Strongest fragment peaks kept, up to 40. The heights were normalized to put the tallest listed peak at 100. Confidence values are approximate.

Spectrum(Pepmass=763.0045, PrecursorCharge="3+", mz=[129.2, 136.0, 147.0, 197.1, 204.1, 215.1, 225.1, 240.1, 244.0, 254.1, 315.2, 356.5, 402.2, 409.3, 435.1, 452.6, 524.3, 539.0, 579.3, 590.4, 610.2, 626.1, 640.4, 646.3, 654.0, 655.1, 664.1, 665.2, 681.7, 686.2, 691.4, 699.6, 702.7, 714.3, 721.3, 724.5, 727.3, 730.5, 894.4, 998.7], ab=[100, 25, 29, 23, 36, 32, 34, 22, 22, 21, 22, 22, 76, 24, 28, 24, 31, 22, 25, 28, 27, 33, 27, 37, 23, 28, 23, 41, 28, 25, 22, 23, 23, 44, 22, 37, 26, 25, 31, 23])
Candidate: S(ph)PSHSQLSSGLQEHNSEPTGK, probability 0.40 or SPSHSQLSSGLQEHNS(ph)EPTGK, probability 0.25 or SPSHSQLS(ph)SGLQEHNSEPTGK, probability 0.10 or SPS(ph)HSQLSSGLQEHNSEPTGK, probability 0.10
Positional isomers that this scan does not fully resolve.
Annotated peaks for the first candidate: 129.2 (y1-H2O), 147.0 (y1), 204.1 (y2), 240.1 (b5-H3PO4^2+), 254.1 (b3-H3PO4), 402.2 (y4), 409.3 (b7^2+), 435.1 (y8^2+), 452.6 (b8^2+), 646.3 (y18^3+), 686.2 (b6-H2O), 714.3 (b20^3+ or y7-H2O), 730.5 (precursor-H3PO4^3+), 894.4 (b17-H3PO4^2+), 998.7 (y9)

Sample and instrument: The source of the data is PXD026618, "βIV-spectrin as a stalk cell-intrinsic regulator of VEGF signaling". organism=Mus musculus. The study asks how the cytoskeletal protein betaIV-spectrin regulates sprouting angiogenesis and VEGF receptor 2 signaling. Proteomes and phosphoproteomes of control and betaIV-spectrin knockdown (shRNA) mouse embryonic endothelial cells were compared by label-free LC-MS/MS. Run on Orbitrap Fusion Lumos. Fragments were measured at unit resolution, so match them within 0.5 m/z.